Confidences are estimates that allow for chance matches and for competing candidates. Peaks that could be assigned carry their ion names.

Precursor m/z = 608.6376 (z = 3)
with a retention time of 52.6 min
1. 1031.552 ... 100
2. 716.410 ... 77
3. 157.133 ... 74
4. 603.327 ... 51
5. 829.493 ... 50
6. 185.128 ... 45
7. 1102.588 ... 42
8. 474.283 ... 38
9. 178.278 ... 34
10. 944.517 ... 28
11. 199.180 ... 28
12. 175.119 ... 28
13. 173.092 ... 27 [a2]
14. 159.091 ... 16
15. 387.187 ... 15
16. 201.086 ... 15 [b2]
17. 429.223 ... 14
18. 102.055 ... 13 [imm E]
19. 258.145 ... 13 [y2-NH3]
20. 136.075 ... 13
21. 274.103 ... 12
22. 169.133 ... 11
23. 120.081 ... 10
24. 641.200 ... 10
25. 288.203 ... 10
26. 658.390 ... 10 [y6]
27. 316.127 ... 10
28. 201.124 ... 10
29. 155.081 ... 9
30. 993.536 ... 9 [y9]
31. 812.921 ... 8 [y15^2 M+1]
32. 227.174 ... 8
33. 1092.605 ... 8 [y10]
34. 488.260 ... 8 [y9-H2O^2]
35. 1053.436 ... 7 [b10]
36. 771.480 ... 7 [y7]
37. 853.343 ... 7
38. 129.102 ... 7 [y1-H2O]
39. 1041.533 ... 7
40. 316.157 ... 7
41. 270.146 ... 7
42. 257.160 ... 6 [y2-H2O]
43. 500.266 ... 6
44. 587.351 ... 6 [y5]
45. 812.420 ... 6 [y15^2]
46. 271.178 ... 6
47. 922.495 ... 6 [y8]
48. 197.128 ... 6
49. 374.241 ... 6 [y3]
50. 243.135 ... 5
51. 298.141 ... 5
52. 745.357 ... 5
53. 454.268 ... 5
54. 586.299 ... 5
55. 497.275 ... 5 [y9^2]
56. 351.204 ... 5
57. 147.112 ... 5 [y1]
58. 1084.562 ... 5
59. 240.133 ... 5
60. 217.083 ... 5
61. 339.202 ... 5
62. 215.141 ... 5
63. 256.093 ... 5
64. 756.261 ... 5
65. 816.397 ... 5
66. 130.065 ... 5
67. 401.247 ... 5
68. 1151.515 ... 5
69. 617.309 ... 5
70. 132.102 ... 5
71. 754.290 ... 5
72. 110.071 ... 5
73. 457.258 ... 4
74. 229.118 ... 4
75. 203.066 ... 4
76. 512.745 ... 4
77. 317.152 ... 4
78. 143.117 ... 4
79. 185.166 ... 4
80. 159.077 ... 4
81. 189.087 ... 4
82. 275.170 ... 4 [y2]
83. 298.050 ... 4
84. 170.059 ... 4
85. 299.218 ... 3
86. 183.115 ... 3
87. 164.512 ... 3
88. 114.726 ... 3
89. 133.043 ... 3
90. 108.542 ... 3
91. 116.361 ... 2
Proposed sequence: AESESDLVAEIANVVQK with a sodium ion in place of a proton (+21.982 Da); the site is not settled (0.40); or something else (0.60)

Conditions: The analysed material came from Homo sapiens. Conditions of this sample: material: conditioned medium; strain: leader subpopulation. Enzyme: trypsin. Note that the data were acquired on Thermo Orbitrap Fusion Lumos Tribrid with HCD fragmentation.